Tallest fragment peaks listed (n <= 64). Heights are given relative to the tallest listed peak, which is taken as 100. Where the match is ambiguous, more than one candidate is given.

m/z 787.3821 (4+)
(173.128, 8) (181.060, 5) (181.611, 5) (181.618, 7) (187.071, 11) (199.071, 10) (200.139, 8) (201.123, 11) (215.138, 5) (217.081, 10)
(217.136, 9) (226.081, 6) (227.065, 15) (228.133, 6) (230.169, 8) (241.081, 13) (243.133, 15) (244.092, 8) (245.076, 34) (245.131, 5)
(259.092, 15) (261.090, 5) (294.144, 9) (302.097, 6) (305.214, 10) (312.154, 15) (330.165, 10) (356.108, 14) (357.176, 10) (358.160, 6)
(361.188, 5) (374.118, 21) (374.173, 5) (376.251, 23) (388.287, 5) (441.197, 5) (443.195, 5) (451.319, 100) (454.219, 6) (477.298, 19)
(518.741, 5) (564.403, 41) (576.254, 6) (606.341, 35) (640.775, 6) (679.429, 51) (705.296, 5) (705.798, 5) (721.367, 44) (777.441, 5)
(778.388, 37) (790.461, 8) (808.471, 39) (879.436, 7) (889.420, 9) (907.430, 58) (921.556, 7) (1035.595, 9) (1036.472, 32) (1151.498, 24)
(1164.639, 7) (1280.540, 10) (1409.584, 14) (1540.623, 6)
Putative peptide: (+304.21)-ATEDGEEDEEMIESIENLEDLK(+304.21)
ID confidence: near certain, 99%
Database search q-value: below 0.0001
Source protein: DNA replication licensing factor MCM2 (MCM2, P49736)
Organism: Homo sapiens
Assignments:
451.319  y1
907.430  b6
679.429  y3
721.367  b4
564.403  y2
808.471  y4
778.388  b5
606.341  b3
245.076  int(ED)
1036.472  b7
1151.498  b8
376.251  b1
374.118  int(EED)
477.298  b2
227.065  int(ED-H2O)
312.154  int(IES-H2O)
259.092  int(EE)
243.133  int(IE)
1409.584  b10
356.108  int(EED-H2O)
241.081  int(EE-H2O)
201.123  int(SI)
187.071  int(GE)
305.214  intact tag
1280.540  b9
199.071  int(ES-H2O)
357.176  int(IEN)
330.165  int(IES)
217.081  int(ES)
217.136  int(MI-CO)
889.420  b6-H2O
1035.595  y6
173.128  int(SI-CO)
244.092  int(EN)
790.461  y4-H2O
200.139  int(NL-CO)
921.556  y5
1164.639  y7
879.436  a6
226.081  int(EN-H2O)
1540.623  b11
358.160  int(LED)
228.133  int(NL)
302.097  int(EDG)
245.131  int(MI)
374.173  int(EMI)
215.138  int(IE-CO)
261.090  int(EM)

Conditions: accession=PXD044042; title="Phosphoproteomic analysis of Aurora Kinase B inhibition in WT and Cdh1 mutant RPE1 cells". organism=Homo sapiens. The study asks how inhibition of Aurora kinase B with barasertib changes protein phosphorylation in wild-type and Cdh1 mutant RPE1 cells. Conditions were multiplexed with TMT16 labelling, and phosphopeptides were enriched and analysed; both runs hold the pooled labelled mix. Sample conditions: strain: RPE1; material: cells; tmt mix: wild type and Cdh1 mutant, barasertib and untreated. Proteolysis was carried out with trypsin. How were the spectra acquired? On Orbitrap Eclipse, using HCD.